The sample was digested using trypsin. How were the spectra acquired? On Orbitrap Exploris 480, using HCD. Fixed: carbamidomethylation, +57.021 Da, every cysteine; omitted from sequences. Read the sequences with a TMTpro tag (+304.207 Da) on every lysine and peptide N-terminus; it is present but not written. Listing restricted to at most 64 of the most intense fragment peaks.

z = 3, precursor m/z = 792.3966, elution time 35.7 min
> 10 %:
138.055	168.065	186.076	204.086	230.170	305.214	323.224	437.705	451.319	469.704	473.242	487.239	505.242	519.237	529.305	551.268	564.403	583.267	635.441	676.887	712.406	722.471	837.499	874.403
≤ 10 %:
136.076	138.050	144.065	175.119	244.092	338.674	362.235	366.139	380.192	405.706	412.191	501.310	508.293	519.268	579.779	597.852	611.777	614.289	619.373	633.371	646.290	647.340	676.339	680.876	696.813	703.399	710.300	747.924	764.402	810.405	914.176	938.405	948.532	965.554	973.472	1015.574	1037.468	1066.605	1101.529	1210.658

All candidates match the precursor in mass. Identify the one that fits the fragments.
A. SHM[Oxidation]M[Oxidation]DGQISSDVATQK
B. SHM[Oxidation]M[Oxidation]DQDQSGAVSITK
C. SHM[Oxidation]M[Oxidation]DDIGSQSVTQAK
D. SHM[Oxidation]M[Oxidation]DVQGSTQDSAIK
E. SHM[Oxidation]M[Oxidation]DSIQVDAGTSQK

The answer is D, SHM[Oxidation]M[Oxidation]DVQGSTQDSAIK. Matching b and y ions: 8 for A, 8 for B, 7 for C, 18 for D and 7 for E.

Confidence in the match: 0.99
Peak annotations:
m/z 451.319: y1+
m/z 469.704: b5++
m/z 564.403: y2+
m/z 837.499: y5+
m/z 722.471: y4+
m/z 529.305: b2+
m/z 635.441: y3+
m/z 583.267: b7++
m/z 519.237: b6++
m/z 874.403: b5-CH4SO+
m/z 305.214: cleaved tag
m/z 338.674: b3++
m/z 501.310: a2+
m/z 611.777: b8++
m/z 948.532: y6-NH3+
m/z 938.405: b5+
m/z 965.554: y6+
m/z 973.472: b6-CH4SO+
m/z 1066.605: y7+
m/z 412.191: b4++
m/z 646.290: b9-H2O++
m/z 1037.468: b6+
m/z 1210.658: y9+
m/z 244.092: int QD
m/z 676.339: b3+
m/z 1101.529: b7-CH4SO+
m/z 696.813: b10-H2O++